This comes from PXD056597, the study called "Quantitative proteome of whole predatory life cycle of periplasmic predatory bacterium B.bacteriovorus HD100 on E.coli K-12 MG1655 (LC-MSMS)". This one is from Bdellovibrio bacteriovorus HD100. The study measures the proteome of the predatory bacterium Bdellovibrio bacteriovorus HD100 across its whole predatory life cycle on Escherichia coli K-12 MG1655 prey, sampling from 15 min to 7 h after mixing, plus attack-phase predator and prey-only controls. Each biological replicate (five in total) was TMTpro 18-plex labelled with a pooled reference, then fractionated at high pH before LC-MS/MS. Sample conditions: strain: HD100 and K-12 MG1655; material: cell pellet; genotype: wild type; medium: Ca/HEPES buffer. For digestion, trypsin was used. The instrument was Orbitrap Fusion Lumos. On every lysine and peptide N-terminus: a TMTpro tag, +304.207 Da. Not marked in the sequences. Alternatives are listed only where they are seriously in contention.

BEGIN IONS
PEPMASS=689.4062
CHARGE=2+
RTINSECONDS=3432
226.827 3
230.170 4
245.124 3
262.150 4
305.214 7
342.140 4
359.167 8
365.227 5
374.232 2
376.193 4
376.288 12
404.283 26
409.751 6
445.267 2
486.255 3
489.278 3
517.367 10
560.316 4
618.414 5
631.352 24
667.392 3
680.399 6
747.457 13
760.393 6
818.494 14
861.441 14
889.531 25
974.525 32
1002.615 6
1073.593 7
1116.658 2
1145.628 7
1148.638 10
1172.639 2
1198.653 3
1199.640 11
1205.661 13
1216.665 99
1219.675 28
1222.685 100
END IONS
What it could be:
#1 VLTEAAINSR, 0.99
Modified residues: only the fixed ones
Molecular formula: C53[13C]7H105N15[15N]2O19
Calculated mass: 1376.7948 Da
Error: +2.2 ppm
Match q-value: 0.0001
Protein: DNA-directed RNA polymerase subunit beta' (rpoC, Q6MJ10)
Precursor neutral mass: 1376.798 Da
Order not shown by the fragments: S9-R10
Explained peaks:
245.124  y2-NH3
262.150  y2
305.214  intact tag
359.167  y3-NH3
376.193  y3
376.288  a1
404.283  b1
489.278  y4
517.367  b2
560.316  y5
618.414  b3
631.352  y6
680.399  p-H2O++
747.457  b4
760.393  y7
818.494  b5
861.441  y8
889.531  b6
974.525  y9
1002.615  b7
1116.658  b8